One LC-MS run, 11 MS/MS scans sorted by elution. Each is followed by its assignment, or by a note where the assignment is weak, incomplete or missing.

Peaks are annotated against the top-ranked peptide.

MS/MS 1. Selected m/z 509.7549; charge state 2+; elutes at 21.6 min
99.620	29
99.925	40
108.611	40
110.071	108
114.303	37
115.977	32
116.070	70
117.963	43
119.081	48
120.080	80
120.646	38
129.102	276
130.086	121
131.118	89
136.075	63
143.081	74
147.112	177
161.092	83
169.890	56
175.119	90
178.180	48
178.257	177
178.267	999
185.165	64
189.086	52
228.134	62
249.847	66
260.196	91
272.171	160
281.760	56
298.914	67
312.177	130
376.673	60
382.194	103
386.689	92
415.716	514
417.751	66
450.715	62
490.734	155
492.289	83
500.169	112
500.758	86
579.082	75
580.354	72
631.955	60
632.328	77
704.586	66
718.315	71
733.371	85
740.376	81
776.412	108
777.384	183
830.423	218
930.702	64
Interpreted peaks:
- y1, 147.112
- y2, 260.196
- y5, 632.328
- y6, 733.371
- y7, 830.423
- y7++, 415.716
- b2, 189.086
- y1-H2O, 129.102
- y1-NH3, 130.086
- a2, 161.092
Matches:
- STPTENELK | good, 90%
Formula: C42H71N11O18
Intensity explained: 28%
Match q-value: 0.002
Order taken from the database: S1-T2, E5-E7

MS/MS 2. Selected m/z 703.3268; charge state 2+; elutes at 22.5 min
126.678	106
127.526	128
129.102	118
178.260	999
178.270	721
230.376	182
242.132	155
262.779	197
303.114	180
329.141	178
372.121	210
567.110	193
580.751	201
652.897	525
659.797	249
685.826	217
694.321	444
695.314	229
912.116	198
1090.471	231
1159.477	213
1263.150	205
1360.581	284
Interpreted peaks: no assignments
Matches: not identified

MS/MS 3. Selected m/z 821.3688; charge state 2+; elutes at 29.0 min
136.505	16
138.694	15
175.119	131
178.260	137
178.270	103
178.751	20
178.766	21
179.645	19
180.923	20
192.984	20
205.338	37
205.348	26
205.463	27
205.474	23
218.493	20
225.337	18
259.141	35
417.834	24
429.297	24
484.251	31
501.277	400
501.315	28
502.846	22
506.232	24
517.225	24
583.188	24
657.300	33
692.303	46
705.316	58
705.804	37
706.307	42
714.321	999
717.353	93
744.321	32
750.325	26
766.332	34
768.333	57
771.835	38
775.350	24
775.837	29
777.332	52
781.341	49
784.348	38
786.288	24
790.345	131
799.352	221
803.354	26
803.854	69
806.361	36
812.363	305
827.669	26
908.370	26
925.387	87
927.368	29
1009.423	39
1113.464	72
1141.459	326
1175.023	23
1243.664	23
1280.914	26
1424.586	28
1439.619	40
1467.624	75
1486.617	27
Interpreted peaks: no assignments
Matches: no reliable match

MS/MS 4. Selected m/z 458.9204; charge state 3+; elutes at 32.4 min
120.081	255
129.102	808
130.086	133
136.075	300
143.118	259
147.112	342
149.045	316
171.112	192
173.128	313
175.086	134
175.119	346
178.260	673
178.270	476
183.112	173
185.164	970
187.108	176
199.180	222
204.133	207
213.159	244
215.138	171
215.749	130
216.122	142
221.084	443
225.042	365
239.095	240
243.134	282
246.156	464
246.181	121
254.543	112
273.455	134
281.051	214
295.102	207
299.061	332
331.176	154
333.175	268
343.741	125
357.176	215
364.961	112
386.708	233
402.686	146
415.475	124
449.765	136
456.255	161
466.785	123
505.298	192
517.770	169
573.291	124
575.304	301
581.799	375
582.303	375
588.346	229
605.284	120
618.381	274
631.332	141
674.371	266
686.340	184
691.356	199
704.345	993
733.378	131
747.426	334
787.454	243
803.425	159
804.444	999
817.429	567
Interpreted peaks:
- y1, 175.119
- y9++, 517.770
- y10++, 581.799
- y11++, 631.332
- b2, 213.159
- b7, 803.425
- y10-NH3++, 573.291
- a2, 185.164
- imm. Y, 136.075
- y10++ 13C, 582.303
Matches:
- LVQDAYLSRPGR | fair, 65%
- anything else | speculative, 35%

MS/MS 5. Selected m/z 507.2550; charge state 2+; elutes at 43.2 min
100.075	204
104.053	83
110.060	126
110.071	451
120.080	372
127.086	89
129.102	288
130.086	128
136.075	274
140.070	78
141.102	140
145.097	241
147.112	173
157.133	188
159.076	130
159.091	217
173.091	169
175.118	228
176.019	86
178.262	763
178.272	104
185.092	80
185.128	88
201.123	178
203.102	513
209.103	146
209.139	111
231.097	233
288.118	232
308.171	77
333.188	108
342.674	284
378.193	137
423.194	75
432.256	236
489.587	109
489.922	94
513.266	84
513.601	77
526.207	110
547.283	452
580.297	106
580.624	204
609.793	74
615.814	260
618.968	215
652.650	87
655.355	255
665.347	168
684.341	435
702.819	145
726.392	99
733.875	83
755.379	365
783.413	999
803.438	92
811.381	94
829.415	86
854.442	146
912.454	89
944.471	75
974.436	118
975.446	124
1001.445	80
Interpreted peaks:
- y1, 175.118
- y5, 655.355
- y6, 726.392
- y7, 783.413
- y8, 912.454
- b2, 231.097
- b3, 288.118
- a2, 203.102
- imm. F, 120.080
- imm. Y, 136.075
Matches:
- TEGAFGLYR | fair, 80%
- anything else | speculative, 20%

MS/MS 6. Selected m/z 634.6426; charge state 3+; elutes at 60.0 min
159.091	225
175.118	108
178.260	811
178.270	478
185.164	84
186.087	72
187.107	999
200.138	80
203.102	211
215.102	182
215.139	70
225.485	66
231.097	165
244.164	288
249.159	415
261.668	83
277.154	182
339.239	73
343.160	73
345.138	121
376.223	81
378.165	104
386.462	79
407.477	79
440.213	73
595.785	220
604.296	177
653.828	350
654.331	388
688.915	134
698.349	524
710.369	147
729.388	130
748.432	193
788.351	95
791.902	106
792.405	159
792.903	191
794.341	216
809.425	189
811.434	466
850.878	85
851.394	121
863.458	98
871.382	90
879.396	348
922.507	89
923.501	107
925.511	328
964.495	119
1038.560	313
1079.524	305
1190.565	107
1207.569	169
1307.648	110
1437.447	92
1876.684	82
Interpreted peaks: no assignments
Matches: unidentified

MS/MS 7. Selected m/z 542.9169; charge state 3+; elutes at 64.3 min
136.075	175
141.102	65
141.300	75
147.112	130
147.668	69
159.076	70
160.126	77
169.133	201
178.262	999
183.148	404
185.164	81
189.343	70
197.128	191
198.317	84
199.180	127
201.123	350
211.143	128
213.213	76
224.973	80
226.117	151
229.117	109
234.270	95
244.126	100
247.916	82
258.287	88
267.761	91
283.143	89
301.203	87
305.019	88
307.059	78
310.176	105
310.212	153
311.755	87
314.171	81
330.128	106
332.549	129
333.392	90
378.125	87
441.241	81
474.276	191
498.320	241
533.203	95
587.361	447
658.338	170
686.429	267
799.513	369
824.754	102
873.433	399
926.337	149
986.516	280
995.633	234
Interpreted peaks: no assignments
Matches: unassigned

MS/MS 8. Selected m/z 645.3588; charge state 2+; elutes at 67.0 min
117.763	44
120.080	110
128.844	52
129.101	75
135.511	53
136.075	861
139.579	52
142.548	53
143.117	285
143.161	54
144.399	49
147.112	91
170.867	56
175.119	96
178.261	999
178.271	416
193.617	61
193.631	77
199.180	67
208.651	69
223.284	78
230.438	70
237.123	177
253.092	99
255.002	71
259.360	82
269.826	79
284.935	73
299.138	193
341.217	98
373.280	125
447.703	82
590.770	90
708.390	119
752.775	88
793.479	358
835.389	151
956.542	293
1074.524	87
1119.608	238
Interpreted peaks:
- y1, 147.112
- y3, 373.280
- y7, 793.479
- y8, 956.542
- y9, 1119.608
- y1-H2O, 129.101
- a2, 143.117
- imm. Y, 136.075
Matches:
- GLYYGSYLLLK | good, 95%
Formula: C64H96N12O16
Intensity explained: 37%
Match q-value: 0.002
Order taken from the database: G1-L2, G5-L8

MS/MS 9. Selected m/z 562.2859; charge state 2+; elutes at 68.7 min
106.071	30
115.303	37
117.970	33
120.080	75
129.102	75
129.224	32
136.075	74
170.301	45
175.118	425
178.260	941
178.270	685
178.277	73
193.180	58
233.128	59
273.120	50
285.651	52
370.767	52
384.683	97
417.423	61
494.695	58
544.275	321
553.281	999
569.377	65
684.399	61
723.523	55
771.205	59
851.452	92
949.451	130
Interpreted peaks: no assignments
Matches: none found

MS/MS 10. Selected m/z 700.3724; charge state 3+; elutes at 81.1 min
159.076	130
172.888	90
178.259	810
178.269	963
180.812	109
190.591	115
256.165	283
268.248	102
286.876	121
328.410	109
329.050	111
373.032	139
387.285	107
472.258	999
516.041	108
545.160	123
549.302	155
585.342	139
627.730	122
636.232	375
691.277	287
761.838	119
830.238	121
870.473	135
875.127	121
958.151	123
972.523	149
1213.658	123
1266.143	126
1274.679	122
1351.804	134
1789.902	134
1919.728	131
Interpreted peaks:
- y4, 472.258
- y5, 585.342
- y8, 870.473
- y11, 1213.658
- b3, 256.165
Matches:
- AAIFPGDTILETGEVIPPMK | good, 90%
Formula: C96H155N21O29S
Intensity explained: 24%
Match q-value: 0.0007
Order taken from the database: A1-I3, F4-I9, L10-T12, G13-V15, P17-K20

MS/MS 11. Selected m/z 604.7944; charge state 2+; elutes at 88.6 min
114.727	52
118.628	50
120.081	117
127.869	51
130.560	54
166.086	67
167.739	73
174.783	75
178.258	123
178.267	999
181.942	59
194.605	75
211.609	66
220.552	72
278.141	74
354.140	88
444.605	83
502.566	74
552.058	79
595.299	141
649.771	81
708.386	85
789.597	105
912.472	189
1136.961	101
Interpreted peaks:
- y4, 595.299
- imm. F, 120.081
Matches:
- WNLAEWFSR | tentative, 60%
- anything else | tentative, 40%

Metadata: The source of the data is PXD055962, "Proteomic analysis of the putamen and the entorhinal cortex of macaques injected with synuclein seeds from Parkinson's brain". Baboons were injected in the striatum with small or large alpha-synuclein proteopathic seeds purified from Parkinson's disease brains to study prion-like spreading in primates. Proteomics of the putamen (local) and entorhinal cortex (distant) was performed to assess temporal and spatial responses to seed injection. Sample conditions: organism: Papio (baboon). Proteins were digested with trypsin. Spectra were recorded on Orbitrap Fusion Lumos using HCD fragmentation.